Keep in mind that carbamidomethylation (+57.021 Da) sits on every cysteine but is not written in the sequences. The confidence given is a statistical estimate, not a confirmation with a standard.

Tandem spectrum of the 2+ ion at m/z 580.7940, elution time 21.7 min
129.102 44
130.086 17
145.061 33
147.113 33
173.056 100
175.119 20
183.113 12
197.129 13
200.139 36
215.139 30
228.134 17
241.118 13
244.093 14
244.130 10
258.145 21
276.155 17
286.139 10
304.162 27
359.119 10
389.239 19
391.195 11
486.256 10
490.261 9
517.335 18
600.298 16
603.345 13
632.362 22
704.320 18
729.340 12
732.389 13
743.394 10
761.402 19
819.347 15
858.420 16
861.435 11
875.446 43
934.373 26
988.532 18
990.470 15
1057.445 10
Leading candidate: (carb)-ELNEDKLEK (0.99)
Calculated monoisotopic mass: 1159.5721 Da | Intensity explained: 66% | Source protein: Nucleolar protein 56 (NOP56, O00567) | Observed mass: 1159.573 Da | Residues whose order the peaks leave open: none
Matched peaks: [(147.113, "y1"), (276.155, "y2"), (389.239, "y3"), (517.335, "y4"), (632.362, "y5"), (761.402, "y6"), (875.446, "y7"), (988.532, "y8"), (173.056, "b1"), (286.139, "b2"), (129.102, "y1-H2O"), (130.086, "y1-NH3"), (743.394, "y6-H2O"), (858.420, "y7-NH3"), (486.256, "y8-NH3++"), (145.061, "a1"), (258.145, "a2"), (200.139, "int. LN-CO"), (228.134, "int. LN"), (244.093, "int. NE"), (244.130, "int. DK"), (359.119, "int. NED")]

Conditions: Organism: Homo sapiens. Proteins were digested with trypsin. Spectra were acquired by HCD fragmentation.